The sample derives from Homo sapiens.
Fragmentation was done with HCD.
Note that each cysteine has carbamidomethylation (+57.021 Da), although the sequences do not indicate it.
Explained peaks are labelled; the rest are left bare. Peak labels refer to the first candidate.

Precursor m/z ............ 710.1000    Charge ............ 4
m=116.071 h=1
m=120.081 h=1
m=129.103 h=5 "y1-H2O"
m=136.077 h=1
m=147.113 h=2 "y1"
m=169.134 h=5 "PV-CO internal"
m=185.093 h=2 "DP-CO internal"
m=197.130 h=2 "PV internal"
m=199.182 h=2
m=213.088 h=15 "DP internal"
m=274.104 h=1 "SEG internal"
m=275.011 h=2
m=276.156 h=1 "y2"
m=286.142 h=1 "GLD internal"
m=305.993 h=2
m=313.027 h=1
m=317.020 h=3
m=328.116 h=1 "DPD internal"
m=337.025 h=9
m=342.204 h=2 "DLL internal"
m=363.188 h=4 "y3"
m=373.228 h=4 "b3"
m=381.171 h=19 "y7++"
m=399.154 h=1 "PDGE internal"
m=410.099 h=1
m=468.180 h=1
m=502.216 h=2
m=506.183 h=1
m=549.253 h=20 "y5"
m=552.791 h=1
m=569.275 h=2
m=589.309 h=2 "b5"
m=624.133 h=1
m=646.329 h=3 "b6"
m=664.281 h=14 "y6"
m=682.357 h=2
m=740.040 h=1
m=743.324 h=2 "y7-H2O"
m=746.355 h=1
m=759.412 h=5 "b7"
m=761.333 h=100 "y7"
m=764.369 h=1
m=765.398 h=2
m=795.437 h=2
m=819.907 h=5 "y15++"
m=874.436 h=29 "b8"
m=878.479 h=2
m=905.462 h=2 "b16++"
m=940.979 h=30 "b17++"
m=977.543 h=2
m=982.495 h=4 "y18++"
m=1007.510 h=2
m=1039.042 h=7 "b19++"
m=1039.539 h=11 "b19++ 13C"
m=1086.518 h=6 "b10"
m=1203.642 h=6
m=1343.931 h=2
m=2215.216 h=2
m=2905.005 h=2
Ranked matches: {"KMISEGLDPDLLERPDAPVPDGESEK": "high, 90%"}
Modified residues: none
Elemental formula: C121H197N31O45S
Calculated monoisotopic mass: 2836.3801 Da
Species: Homo sapiens
Measured neutral mass: 2836.371 Da